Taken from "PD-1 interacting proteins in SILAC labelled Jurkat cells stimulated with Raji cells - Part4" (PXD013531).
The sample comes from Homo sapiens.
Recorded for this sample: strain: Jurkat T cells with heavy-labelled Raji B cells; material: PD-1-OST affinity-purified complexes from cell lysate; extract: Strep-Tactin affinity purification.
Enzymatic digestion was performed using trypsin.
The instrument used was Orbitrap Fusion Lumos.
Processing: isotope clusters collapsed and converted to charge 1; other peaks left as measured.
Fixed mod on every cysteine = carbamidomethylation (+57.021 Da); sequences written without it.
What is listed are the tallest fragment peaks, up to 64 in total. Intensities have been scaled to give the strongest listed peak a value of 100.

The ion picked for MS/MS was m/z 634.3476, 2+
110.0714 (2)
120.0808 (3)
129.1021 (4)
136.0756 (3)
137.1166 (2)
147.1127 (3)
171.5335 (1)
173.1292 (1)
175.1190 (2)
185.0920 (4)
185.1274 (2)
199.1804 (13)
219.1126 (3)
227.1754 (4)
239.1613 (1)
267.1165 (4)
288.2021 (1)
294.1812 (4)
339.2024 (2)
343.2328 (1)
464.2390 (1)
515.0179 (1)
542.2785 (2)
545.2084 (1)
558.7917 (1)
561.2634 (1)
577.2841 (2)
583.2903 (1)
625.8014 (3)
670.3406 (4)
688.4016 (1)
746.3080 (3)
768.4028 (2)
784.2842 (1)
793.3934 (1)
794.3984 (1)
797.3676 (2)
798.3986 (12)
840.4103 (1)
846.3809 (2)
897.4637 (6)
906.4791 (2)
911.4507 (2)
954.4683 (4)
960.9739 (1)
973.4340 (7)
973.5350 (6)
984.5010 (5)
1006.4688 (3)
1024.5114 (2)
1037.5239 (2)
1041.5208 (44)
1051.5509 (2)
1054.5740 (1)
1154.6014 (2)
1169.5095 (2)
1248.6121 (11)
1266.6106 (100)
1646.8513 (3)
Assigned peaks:
185.1274	y(1)
199.1804	a(2)
227.1754	b(2)
542.2785	y(4)
670.3406	y(5)
798.3986	y(6)
897.4637	y(7)
984.5010	y(8)
1041.5208	y(9)
1154.6014	y(10)
Interpretation: LLGSVQQDLER(+10)
Probability correct: 0.99
PTMs: a heavy SILAC label on R11 | Theoretical neutral mass: 1266.6807 Da | Error: -0.1 ppm | Intensity explained: 30% | Bonds covered: 8 of 10 | Protein: Pre-B-cell leukemia transcription factor-interacting protein 1 (PBXIP1, Q96AQ6) | Position in protein: 404-414 | Species: Homo sapiens | Neutral mass: 1266.681 Da